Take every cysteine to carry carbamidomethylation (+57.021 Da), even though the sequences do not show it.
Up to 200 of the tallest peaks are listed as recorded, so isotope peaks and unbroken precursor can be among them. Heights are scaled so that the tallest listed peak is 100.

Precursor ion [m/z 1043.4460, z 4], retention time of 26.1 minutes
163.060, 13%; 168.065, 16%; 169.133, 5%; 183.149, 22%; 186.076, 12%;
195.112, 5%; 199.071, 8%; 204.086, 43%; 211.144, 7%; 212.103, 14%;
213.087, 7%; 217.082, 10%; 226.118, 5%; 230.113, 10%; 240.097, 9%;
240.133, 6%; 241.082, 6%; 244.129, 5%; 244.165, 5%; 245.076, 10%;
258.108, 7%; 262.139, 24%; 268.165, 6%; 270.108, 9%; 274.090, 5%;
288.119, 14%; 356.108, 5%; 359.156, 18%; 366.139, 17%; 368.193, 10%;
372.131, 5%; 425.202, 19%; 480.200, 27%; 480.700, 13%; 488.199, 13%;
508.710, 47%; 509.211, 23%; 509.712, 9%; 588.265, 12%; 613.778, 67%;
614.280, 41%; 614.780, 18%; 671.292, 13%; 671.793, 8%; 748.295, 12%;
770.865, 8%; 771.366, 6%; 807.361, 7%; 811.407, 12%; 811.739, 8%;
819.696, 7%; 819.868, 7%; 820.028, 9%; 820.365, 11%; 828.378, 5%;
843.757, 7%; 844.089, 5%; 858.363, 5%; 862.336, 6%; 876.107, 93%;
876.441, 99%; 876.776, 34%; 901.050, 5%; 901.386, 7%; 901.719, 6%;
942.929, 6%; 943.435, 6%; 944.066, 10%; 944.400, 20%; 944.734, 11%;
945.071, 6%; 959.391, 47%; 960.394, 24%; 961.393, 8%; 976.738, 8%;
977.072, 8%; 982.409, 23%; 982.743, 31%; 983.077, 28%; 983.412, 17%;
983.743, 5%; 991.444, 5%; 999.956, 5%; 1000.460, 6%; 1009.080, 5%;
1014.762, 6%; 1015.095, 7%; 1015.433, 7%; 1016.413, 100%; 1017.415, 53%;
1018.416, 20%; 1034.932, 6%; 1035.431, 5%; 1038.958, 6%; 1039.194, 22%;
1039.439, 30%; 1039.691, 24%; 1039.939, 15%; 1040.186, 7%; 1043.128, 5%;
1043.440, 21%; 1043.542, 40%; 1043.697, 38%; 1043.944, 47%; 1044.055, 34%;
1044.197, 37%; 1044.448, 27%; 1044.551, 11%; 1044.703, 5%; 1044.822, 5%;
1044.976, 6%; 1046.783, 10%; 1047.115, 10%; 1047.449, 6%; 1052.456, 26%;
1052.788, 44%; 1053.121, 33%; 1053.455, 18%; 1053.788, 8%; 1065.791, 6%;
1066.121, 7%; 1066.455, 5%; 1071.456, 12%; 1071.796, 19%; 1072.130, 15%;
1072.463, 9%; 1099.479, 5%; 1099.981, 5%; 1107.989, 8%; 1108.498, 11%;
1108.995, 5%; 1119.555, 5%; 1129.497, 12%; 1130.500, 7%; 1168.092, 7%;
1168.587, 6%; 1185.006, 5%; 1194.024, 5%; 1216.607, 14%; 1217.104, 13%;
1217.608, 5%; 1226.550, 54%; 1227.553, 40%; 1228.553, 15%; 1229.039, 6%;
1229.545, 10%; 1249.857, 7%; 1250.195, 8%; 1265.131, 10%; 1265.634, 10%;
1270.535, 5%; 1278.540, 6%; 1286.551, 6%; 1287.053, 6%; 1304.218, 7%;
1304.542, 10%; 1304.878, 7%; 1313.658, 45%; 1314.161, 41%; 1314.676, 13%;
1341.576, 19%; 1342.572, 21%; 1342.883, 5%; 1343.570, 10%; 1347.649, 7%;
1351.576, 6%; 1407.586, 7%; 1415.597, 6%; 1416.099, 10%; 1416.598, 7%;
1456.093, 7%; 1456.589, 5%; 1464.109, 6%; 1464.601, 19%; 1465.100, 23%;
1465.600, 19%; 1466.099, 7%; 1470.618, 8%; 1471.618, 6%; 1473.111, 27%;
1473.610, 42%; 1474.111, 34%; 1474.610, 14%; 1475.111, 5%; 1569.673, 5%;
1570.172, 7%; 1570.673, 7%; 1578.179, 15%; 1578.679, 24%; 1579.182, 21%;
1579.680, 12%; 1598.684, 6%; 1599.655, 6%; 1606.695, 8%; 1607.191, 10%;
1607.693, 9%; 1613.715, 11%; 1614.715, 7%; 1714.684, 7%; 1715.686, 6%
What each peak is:
262.14 → y_2 +DK
425.20 → y_3 +Y
588.27 → y_4 +Y
748.30 → y_5 +C
862.34 → y_6 +N
959.39 → y_7 +P
480.20 → y_7(2+)
1016.41 → y_8 +G
508.71 → y_8(2+)
1129.50 → y_9 +L
1226.55 → y_10 +P
613.78 → y_10(2+)
1341.58 → y_11 +D
671.29 → y_11(2+)
1470.62 → y_12 +E
1599.66 → y_13 +E
1714.68 → y_14 +D
258.11 → b_2 +QE
770.87 → b_15(2+)
828.38 → b_16(2+) +D
942.93 → b_18(2+) +TQ
999.96 → b_19(2+) +N
1107.99 → b_21(2+) +SE
1229.04 → b_24(2+) +GNA
819.70 → b_24(3+)
1286.55 → b_25(2+) +D
901.05 → b_26(3+) +E
1415.60 → b_27(2+) +E
944.07 → b_27(3+)
1473.11 → b_28(2+) +D
982.41 → b_28(3+)
1014.76 → b_29(3+) +P
1578.18 → b_30(2+) +L
1052.46 → b_30(3+)
1606.70 → b_31(2+) +G
1071.46 → b_31(3+)
244.13 → y_2-18
366.14 → y_5-17(2+)
240.10 → b_2-18
241.08 → b_2-17
368.19 → b_3-18
819.87 → b_16-17(2+)
991.44 → b_19-17(2+)
1099.48 → b_21-17(2+)
1185.01 → b_23-17(2+)
1342.57 → b_26-17(2+)
1464.11 → b_28-18(2+)
1464.60 → b_28-17(2+)
1569.67 → b_30-17(2+)
230.11 → a_2
1039.19 → precursor-17(4+)
1043.44 → precursor(4+)
183.15 → int(PL-28)
199.07 → int(DT-18)
211.14 → int(PL)
212.10 → int(PN)
213.09 → int(DP)
217.08 → int(DT)
245.08 → int(ED)
268.17 → int(PLG)
359.16 → int(DSGV)
372.13 → int(PNC)
480.70 → y_7(2+) M+1
509.21 → y_8(2+) M+1
509.71 → y_8(2+) M+2
614.28 → y_10(2+) M+1
614.78 → y_10(2+) M+2
671.79 → y_11(2+) M+1
771.37 → b_15(2+) M+1
820.03 → b_24(3+) M+1
820.37 → b_24(3+) M+2
901.39 → b_26(3+) M+1
901.72 → b_26(3+) M+2
943.44 → b_18(2+) M+1
944.40 → b_27(3+) M+1
944.73 → b_27(3+) M+2
945.07 → b_27(3+) M+3
960.39 → y_7 M+1
961.39 → y_7 M+2
982.74 → b_28(3+) M+1
983.08 → b_28(3+) M+2
983.41 → b_28(3+) M+3
1000.46 → b_19(2+) M+1
1015.10 → b_29(3+) M+1
1015.43 → b_29(3+) M+2
1017.42 → y_8 M+1
1018.42 → y_8 M+2
1039.44 → precursor-17(4+) M+1
1039.69 → precursor-17(4+) M+2
1039.94 → precursor-17(4+) M+3
1043.70 → precursor(4+) M+1
1043.94 → precursor(4+) M+2
1044.20 → precursor(4+) M+3
1052.79 → b_30(3+) M+1
1053.12 → b_30(3+) M+2
1053.46 → b_30(3+) M+3
1071.80 → b_31(3+) M+1
1072.13 → b_31(3+) M+2
1072.46 → b_31(3+) M+3
1099.98 → b_21-17(2+) M+1
1108.50 → b_21(2+) M+1
1109.00 → b_21(2+) M+2
1130.50 → y_9 M+1
1227.55 → y_10 M+1
1228.55 → y_10 M+2
1229.55 → b_24(2+) M+1
1287.05 → b_25(2+) M+1
1416.10 → b_27(2+) M+1
1416.60 → b_27(2+) M+2
1465.10 → b_28-17(2+) M+1
1465.60 → b_28-17(2+) M+2
1466.10 → b_28-17(2+) M+3
1471.62 → y_12 M+1
1473.61 → b_28(2+) M+1
1474.11 → b_28(2+) M+2
1474.61 → b_28(2+) M+3
1570.17 → b_30-17(2+) M+1
1570.67 → b_30-17(2+) M+2
1578.68 → b_30(2+) M+1
1579.18 → b_30(2+) M+2
1579.68 → b_30(2+) M+3
1607.19 → b_31(2+) M+1
1607.69 → b_31(2+) M+2
1715.69 → y_14 M+1
Proposed peptides:
  QEKPVNGEDKGDSGVDTQNSEGNADEEDPLGPNCYYDK	99%
PTMs: only the fixed ones
Theoretical neutral mass: 4169.7516 Da
Error: +0.8 ppm
Explained intensity: 68%
Precursor neutral mass: 4169.755 Da

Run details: Proteins were digested with trypsin. Spectra were acquired by HCD fragmentation.